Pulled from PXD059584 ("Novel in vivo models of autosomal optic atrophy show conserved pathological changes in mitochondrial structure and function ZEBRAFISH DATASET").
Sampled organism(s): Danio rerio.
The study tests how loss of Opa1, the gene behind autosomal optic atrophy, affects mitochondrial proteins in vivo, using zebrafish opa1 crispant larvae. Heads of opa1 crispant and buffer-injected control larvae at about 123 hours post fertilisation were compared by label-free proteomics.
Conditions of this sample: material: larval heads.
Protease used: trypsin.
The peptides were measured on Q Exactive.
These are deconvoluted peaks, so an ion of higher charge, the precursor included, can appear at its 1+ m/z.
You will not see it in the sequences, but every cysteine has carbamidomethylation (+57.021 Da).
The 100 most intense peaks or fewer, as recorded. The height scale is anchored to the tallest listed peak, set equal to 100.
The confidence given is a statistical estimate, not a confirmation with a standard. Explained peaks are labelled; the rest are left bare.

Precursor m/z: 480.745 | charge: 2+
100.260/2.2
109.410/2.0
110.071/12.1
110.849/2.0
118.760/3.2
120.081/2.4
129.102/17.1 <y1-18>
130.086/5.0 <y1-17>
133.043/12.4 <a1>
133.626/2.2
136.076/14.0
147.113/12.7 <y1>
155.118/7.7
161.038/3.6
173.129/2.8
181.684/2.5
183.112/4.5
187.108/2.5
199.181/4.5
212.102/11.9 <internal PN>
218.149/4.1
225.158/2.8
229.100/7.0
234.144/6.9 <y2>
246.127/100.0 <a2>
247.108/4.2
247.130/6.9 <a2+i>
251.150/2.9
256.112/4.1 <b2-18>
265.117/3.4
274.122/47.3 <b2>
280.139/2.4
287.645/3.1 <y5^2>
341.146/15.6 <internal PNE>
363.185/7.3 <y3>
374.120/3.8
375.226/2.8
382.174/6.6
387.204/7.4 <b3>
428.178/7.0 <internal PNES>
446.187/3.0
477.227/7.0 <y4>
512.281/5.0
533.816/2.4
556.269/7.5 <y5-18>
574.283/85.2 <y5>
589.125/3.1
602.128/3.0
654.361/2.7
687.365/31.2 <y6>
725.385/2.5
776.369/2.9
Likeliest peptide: CLIPNESK
Chance of being right: 99%
PTMs: only the fixed ones; Molecular formula: C40H69N11O14S; Calculated mass: 959.4746 Da; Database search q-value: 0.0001; Precursor neutral mass: 959.475 Da; Stretches of unproven order: C1-L2